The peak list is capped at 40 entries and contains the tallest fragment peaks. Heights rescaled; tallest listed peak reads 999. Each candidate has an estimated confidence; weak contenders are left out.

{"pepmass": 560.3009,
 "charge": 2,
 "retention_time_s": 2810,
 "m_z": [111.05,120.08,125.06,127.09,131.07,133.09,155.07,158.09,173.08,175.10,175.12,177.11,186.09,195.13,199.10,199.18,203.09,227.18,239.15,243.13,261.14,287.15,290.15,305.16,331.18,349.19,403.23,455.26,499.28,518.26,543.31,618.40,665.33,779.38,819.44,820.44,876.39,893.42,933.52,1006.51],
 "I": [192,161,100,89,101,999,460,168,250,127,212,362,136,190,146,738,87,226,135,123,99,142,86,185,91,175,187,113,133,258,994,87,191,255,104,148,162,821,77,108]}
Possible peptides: {"LLNNFDIDR": 0.99}
Modifications: none
Calculated mass: 1118.5720 Da
Precursor mass error: +13.6 ppm
Intensity explained: 38%
Bonds covered: 8 of 8
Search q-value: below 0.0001
Neutral mass: 1118.587 Da
Peak annotations:
y7 893.42
a2 199.18
y4 518.26
y6 779.38
b2 227.18
y1 175.12
y5 665.33
y3 403.23
y1-NH3 158.09
y7-NH3 876.39
imm(F) 120.08
y8 1006.51
y2 290.15

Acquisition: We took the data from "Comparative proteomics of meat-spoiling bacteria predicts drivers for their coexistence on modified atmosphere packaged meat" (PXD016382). Conditions of this sample: material: bacterial cells; medium: meat simulation medium; time: exponential growth phase. The proteins had been digested by trypsin. For these measurements the instrument was Q Exactive HF-X and fragmentation was done by HCD.